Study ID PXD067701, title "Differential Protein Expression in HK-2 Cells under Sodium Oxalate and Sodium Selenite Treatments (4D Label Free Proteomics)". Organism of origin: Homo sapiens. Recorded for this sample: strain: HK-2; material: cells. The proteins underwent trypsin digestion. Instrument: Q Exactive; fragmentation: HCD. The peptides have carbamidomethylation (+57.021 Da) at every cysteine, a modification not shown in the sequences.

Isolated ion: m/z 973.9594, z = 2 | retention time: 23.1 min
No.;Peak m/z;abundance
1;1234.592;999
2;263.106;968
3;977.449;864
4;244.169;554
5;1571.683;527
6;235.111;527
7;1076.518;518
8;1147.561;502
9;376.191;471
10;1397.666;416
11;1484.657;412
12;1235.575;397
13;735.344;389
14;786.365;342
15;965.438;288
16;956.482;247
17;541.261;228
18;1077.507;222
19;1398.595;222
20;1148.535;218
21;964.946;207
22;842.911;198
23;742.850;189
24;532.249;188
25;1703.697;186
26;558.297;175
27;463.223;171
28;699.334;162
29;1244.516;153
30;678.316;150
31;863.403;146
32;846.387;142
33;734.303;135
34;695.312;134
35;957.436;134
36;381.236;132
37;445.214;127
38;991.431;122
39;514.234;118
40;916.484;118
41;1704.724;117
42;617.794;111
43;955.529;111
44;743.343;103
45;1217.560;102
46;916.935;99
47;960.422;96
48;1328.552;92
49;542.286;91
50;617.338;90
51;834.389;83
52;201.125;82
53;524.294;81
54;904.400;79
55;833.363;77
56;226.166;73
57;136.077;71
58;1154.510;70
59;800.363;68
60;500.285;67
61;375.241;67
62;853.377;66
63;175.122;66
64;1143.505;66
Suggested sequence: DFLSSYSAVNQGHCHPK (high)
Calculated monoisotopic mass: 1945.8741 Da
Mass error: +15.5 ppm
Matched intensity: 67%
Cleavages seen: 14 of 16
Organism: Homo sapiens
Peptide ends: one end was not made by the enzyme
Order not shown by the fragments: D1-F2, P16-K17
Ion assignments: 1234.592 -> y11, 263.106 -> b2, 977.449 -> y8, 244.169 -> y2, 235.111 -> a2, 1076.518 -> y9, 1147.561 -> y10, 376.191 -> b3, 1397.666 -> y12, 735.344 -> y6, 786.365 -> y14 2+, 965.438 -> prec-NH3 2+, 541.261 -> y4, 964.946 -> prec-H2O 2+, 842.911 -> y15 2+, 742.850 -> y13 2+, 532.249 -> b5-H2O, 463.223 -> b4, 699.334 -> y12 2+, 678.316 -> y5, 863.403 -> y7, 846.387 -> y7-NH3, 695.312 -> b6-H2O, 381.236 -> y3, 445.214 -> b4-H2O, 617.794 -> y11 2+, 1217.560 -> y11-NH3, 960.422 -> y8-NH3, 834.389 -> y15-NH3 2+, 201.125 -> int. LS, 136.077 -> Imm-Y, 800.363 -> b7, 853.377 -> b8-H2O